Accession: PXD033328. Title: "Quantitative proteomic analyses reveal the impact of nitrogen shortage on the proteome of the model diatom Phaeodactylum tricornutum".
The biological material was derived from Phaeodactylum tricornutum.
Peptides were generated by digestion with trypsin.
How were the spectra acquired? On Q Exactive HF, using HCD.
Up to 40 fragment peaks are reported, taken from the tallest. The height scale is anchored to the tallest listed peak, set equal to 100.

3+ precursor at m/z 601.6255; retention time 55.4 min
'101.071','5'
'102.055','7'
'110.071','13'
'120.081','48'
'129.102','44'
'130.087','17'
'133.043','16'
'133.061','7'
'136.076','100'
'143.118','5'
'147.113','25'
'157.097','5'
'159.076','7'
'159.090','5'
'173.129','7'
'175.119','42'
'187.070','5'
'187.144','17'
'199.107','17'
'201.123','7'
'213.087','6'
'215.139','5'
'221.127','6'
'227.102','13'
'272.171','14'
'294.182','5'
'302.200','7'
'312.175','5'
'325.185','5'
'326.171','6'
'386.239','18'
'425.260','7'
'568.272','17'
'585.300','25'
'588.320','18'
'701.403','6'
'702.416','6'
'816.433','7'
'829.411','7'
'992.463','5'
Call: KNDLNPEYGETFTFK
Certainty: good
Error: +1.3 ppm
Taxon: Phaeodactylum tricornutum
Neutral mass: 1801.855 Da
Assignments: 147.113 -> y1; 294.182 -> y2; 829.411 -> y7; 585.300 -> b5; 129.102 -> y1-H2O; 130.087 -> y1-NH3; 568.272 -> b5-NH3; 159.076 -> internal GE-CO; 187.070 -> internal GE; 199.107 -> internal PE-CO; 227.102 -> internal PE; 325.185 -> internal LNP; 102.055 -> imm(E); 120.081 -> imm(F); 136.076 -> imm(Y)